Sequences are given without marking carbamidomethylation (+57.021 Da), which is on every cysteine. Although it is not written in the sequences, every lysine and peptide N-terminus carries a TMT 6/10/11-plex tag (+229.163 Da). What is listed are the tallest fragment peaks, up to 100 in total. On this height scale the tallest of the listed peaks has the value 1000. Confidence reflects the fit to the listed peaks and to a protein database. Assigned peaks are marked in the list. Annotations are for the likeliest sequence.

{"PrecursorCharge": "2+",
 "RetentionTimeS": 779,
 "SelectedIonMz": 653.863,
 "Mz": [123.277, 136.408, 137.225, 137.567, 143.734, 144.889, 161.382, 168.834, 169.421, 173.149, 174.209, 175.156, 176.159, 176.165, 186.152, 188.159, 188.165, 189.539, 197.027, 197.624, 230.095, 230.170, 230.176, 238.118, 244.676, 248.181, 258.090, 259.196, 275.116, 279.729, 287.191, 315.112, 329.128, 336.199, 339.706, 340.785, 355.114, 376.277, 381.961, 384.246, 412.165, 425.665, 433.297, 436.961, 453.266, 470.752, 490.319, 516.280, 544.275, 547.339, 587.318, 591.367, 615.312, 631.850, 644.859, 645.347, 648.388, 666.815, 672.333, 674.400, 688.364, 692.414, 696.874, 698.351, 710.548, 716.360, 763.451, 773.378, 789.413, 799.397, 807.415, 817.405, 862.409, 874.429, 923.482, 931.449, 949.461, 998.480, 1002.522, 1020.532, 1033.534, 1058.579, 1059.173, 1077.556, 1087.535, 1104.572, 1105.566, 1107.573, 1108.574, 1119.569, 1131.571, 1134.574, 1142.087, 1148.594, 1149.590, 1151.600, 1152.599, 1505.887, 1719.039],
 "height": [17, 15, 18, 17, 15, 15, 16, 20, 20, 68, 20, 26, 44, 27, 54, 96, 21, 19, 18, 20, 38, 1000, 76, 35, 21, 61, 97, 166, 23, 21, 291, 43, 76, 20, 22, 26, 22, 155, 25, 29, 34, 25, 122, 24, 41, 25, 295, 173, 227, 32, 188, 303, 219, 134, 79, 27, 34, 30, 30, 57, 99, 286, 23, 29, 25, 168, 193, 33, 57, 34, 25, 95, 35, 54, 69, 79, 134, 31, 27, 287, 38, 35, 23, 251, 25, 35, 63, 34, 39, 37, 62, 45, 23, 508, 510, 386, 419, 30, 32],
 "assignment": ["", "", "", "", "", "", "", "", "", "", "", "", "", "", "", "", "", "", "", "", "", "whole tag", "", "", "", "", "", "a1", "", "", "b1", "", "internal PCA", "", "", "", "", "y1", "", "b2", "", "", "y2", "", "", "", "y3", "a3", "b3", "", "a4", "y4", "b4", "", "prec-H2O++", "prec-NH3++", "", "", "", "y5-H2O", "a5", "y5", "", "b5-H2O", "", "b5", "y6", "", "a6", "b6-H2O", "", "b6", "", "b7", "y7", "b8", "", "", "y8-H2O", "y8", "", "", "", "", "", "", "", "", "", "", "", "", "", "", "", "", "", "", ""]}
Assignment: GPCATTGGK (near certain)
PTMs: only the fixed ones; Formula: C49[13C]8H97N13[15N]2O17S; Calculated mass: 1305.7117 Da; Backbone bonds with an ion: 8 of 8; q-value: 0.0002; Protein match: Scribble planar cell polarity protein (Scrib, A0ABK0LKA1); Species: Rattus norvegicus; Neutral mass: 1305.711 Da

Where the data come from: The sample originates from Rattus norvegicus. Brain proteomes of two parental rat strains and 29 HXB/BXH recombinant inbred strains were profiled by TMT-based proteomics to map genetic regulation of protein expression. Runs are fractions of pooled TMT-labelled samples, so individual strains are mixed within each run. Experimental condition: material: whole brain. Proteolytic enzyme: trypsin. Instrument: Orbitrap Fusion; fragmentation: HCD.